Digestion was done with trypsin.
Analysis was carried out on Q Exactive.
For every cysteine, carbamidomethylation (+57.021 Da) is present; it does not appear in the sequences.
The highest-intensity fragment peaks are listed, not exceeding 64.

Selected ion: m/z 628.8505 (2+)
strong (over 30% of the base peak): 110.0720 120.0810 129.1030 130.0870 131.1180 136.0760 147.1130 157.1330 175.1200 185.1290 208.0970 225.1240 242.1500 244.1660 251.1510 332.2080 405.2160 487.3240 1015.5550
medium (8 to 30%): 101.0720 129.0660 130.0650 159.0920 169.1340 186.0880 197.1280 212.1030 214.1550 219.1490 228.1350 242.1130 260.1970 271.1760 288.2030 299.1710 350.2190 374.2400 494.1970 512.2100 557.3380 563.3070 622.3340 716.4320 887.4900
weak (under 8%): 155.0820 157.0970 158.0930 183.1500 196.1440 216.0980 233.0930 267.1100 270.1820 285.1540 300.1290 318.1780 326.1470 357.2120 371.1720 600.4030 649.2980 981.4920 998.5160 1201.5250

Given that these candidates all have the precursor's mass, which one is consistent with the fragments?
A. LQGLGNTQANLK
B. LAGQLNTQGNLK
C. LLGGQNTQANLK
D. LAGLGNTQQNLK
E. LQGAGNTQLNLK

E: LQGAGNTQLNLK.

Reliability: 0.99
Assigned peaks: 147.1130: y(1) +K, 260.1970: y(2) +L, 374.2400: y(3) +N, 487.3240: y(4) +L, 716.4320: y(6) +TQ, 887.4900: y(8) +GN, 1015.5550: y(10) +GA, 242.1500: b(2) +LQ, 299.1710: b(3) +G, 129.1030: y(1)-18, 130.0870: y(1)-17, 357.2120: y(3)-17, 563.3070: y(11)-18(2+), 225.1240: b(2)-17, 214.1550: a(2), 271.1760: a(3), 186.0880: int GAG, 300.1290: int GAGN, 101.0720: Q immonium